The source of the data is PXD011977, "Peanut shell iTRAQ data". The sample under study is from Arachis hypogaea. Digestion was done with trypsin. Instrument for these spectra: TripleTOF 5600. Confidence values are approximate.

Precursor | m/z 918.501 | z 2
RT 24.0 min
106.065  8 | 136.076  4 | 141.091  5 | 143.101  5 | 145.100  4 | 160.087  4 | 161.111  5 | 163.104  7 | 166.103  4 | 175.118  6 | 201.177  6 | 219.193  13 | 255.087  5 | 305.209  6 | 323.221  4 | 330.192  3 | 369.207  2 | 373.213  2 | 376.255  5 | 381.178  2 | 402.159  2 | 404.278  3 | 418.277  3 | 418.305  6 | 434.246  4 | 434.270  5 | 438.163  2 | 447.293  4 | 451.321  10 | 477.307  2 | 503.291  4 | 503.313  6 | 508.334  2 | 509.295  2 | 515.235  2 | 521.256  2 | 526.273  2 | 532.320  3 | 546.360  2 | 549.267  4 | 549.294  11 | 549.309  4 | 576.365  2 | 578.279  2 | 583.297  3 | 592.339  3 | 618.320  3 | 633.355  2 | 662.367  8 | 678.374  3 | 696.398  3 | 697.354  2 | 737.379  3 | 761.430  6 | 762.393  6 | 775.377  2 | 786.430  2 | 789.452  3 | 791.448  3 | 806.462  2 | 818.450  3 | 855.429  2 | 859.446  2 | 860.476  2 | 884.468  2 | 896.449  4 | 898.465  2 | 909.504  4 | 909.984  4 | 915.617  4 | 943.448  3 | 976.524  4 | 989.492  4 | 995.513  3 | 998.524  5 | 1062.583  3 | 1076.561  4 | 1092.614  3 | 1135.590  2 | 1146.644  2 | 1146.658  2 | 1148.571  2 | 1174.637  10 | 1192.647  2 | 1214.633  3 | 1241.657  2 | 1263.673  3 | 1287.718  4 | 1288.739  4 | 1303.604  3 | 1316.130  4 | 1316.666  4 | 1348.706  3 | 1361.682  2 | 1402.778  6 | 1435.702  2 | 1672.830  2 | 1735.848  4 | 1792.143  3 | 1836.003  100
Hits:
1) [iTRAQ8plex]-EDIVVSASLDQTVR (about even, 45%)
2) [iTRAQ8plex]-EDLVVSASLDQTVR (about even, 45%)
Leucine and isoleucine cannot be told apart here.
Assignments, assuming the first: 175.12 y1+, 503.29 y4+, 618.32 y5+, 818.45 y7+, 976.52 y9+, 1174.64 y11+, 1287.72 y12+, 1402.78 y13+, 662.37 b3+, 761.43 b4+, 909.50 precursor-H2O++, 909.98 precursor-NH3++, 1836.00 precursor+, 305.21 cleaved tag